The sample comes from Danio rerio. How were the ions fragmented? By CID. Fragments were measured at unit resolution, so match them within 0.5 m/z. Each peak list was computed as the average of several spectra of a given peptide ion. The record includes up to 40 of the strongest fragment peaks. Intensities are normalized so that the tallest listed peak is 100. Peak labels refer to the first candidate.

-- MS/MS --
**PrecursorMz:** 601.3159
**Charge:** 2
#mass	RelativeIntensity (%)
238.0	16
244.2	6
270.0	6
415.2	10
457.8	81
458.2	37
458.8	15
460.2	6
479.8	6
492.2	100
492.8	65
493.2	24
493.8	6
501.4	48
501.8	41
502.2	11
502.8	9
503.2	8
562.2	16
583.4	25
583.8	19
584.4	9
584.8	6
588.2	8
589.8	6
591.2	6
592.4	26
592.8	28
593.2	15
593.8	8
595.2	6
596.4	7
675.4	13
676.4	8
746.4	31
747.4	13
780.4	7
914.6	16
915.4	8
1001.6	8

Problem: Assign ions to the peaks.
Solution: 244.2 -> y2, 415.2 -> y4, 457.8 -> y9++, 501.4 -> y10++, 562.2 -> y5, 592.4 -> precursor-H2O++, 675.4 -> y6, 746.4 -> y7, 747.4 -> y7 iso1, 914.6 -> y9, 915.4 -> y9 iso1, 1001.6 -> y10

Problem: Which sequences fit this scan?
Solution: LSSPAAIM(+15.99)GNPK, confident, 99%

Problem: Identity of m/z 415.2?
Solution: At m/z 415.2: y4, corresponding to the last 4 residues (GNPK), charge 1+.

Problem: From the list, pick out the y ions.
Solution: y2, y4, y5, y6, y7, y9 and y10.

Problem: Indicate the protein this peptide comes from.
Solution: Hemoglobin subunit beta-1 (ba1, Q90486), residues 49 to 60; the same sequence is also encoded elsewhere (other genes: 1).